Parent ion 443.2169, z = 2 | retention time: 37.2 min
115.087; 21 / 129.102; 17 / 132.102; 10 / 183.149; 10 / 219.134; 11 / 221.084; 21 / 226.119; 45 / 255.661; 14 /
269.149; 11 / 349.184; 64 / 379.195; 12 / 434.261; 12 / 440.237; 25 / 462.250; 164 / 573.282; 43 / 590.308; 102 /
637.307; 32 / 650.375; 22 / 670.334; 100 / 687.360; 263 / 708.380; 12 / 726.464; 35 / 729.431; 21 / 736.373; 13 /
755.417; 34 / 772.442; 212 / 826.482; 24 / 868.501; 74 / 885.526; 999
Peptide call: [Gln->pyro-Glu]-QSPQGRVM (prob. 99%)
PTMs: cyclisation to pyroglutamate on the N-terminus
Elemental formula: C36H60N12O12S
Theoretical neutral mass: 884.4174 Da
Share of listed intensity explained: 30%
Bond coverage: 5 of 7
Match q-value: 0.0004
Protein's organism: Homo sapiens
Observed mass: 884.419 Da
Peaks accounted for:
462.250 y4
573.282 y5-NH3
590.308 y5
637.307 b6
670.334 y6-NH3
687.360 y6
708.380 a7
736.373 b7

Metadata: The sample was obtained from Homo sapiens. Recorded for this sample: material: primary tumor tissue (colon); clinical group: colorectal adenocarcinoma; extract: HLA class I peptides (W6/32 immunoprecipitation). Peptides analyzed as is, no protease digest. Mass spectrometer used: Orbitrap Ascend.